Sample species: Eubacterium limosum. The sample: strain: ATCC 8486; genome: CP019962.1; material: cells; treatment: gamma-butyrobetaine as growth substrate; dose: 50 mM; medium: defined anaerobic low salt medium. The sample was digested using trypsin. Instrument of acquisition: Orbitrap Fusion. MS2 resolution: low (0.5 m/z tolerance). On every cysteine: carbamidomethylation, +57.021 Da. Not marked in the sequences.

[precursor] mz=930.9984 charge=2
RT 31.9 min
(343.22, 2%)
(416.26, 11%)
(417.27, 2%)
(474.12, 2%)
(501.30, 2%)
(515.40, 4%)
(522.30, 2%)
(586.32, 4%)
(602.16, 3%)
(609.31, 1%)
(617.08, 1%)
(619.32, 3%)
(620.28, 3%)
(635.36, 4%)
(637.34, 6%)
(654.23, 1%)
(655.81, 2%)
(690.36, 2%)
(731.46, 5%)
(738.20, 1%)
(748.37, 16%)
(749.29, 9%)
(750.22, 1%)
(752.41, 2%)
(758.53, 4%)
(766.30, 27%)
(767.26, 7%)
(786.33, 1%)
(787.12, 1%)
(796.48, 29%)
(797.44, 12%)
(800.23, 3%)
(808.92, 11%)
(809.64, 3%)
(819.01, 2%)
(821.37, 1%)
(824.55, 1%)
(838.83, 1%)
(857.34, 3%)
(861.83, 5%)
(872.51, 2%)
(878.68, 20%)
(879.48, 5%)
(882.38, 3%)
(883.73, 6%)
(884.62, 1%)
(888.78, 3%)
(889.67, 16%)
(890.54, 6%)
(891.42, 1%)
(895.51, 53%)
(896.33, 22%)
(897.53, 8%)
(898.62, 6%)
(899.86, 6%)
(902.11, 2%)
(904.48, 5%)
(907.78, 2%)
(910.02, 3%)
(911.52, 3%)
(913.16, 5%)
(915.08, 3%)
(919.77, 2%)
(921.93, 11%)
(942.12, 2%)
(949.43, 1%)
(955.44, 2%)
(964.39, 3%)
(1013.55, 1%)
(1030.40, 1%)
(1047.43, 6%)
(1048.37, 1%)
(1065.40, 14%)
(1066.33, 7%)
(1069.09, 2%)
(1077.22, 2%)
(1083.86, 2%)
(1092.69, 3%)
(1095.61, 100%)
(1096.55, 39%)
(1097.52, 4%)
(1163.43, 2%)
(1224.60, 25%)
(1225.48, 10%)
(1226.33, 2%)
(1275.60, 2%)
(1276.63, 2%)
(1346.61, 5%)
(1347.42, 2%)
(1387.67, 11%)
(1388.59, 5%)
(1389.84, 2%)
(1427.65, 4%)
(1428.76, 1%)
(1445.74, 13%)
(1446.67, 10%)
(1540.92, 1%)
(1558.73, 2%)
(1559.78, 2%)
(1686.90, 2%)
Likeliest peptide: LMTQYEPTTPIAVIQR
Certainty: confident, 99%
Competing matches: n/a
Formula: C83H137N21O25S
Monoisotopic mass: 1859.9815 Da
Explained intensity: 62%
Bonds covered: 12 of 15
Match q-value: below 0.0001
Measured neutral mass: 1859.982 Da
Order not shown by the fragments: L1-M2, P7-T8, P10-I11
Annotation: y3 at 416.26 | y3+i at 417.27 | y4 at 515.40 | y5 at 586.32 | b5-H2O at 619.32 | b5-NH3 at 620.28 | b5 at 637.34 | b6-H2O at 748.37 | y13²⁺ at 758.53 | b6 at 766.30 | b6+i at 767.26 | y7 at 796.48 | y7+i at 797.44 | y14²⁺ at 808.92 | y8 at 897.53 | y8+i at 898.62 | p-H2O²⁺ at 921.93 | b8 at 964.39 | b9-H2O at 1047.43 | b9 at 1065.40 | b9+i at 1066.33 | y10 at 1095.61 | y10+i at 1096.55 | y11 at 1224.60 | y11+i at 1225.48 | b11 at 1275.60 | b11+i at 1276.63 | b12 at 1346.61 | b12+i at 1347.42 | y12 at 1387.67 | y12+i at 1388.59 | b13-H2O at 1427.65 | b13 at 1445.74 | b13+i at 1446.67 | b14 at 1558.73 | b14+i at 1559.78 | b15 at 1686.90